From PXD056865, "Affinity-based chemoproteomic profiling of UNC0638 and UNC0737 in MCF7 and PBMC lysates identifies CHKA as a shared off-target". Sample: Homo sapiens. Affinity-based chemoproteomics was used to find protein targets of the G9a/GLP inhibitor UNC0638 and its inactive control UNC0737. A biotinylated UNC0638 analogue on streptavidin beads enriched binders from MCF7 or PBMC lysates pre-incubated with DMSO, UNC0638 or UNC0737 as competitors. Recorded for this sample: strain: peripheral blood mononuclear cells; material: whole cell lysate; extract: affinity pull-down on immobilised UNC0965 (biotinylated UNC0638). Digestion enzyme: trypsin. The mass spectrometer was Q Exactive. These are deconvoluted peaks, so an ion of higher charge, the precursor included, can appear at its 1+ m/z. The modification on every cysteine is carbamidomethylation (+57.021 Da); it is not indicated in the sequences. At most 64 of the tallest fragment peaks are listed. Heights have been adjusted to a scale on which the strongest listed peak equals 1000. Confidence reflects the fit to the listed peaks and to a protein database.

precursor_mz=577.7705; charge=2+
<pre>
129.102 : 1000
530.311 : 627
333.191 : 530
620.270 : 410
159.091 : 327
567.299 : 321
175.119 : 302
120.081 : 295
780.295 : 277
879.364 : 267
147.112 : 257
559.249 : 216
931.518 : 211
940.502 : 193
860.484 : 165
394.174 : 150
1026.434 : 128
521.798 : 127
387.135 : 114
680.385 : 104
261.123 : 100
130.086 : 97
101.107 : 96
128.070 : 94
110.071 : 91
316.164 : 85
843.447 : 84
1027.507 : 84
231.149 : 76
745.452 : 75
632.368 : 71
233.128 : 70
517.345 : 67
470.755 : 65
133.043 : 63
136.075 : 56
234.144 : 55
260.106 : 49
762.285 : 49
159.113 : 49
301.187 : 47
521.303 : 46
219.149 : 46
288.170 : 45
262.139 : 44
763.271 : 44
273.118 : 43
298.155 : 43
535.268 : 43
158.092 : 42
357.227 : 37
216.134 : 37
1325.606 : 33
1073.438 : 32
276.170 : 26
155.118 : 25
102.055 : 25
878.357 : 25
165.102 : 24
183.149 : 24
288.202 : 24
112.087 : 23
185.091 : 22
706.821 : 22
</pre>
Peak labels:
mz,ion
101.107,a1
102.055,immonium E
120.081,immonium F
129.102,y1-H2O
130.086,y1-NH3
133.043,immonium C(cam)
147.112,y1
216.134,y2-H2O
234.144,y2
276.170,b2
357.227,b3-H2O
387.135,CPE internal
394.174,y3
535.268,b4
620.270,y5
762.285,y6-H2O
763.271,y6-NH3
780.295,y6
879.364,y7
1026.434,y8
Rank 1: KFVCPECSK
Assignment confidence: 99%
Modifications: only the fixed ones
Chemical formula: C49H79N13O15S2
Calculated mass: 1153.5260 Da
Explained intensity: 42%
From protein: Transcription factor Sp3 (SP3, Q02447)
Observed mass: 1153.526 Da